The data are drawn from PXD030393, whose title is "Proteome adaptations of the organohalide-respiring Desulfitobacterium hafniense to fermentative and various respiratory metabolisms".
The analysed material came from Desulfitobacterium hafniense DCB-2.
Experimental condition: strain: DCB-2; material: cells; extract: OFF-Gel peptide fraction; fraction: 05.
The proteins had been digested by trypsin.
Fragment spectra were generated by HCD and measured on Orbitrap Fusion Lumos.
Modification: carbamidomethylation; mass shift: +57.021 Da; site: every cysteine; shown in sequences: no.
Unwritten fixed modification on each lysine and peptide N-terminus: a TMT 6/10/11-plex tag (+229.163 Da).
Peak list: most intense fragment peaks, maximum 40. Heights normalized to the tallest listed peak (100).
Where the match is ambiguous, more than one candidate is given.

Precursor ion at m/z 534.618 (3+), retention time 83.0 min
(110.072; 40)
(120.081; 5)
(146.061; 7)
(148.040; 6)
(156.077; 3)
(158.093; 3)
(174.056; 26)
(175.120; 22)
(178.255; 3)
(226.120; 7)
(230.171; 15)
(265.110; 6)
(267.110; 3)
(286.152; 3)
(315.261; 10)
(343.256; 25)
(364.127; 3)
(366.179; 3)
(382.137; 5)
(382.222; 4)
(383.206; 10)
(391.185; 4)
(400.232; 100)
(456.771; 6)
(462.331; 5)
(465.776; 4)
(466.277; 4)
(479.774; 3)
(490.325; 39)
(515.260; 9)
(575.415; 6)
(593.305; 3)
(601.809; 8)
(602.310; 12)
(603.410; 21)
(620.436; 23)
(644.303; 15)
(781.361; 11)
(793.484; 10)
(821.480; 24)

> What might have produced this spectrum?
IFIW(diox)HEDPQR, probable, 90%

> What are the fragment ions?
imm H (110.072), imm F (120.081), y1-17 (158.093), y1 (175.120), internal PQ (226.120), whole tag (230.171), internal HE (267.110), y2-17 (286.152), a1 (315.261), b1 (343.256), internal HED-18 (364.127), internal HED (382.137), y3-18 (382.222), y3-17 (383.206), y6^2 (391.185), y3 (400.232), a2 (462.331), b5^2 (479.774), b2 (490.325), y4 (515.260), a3 (575.415), b7^2 (601.809), b3 (603.410), y5 (644.303), y6 (781.361), a4 (793.484), b4 (821.480)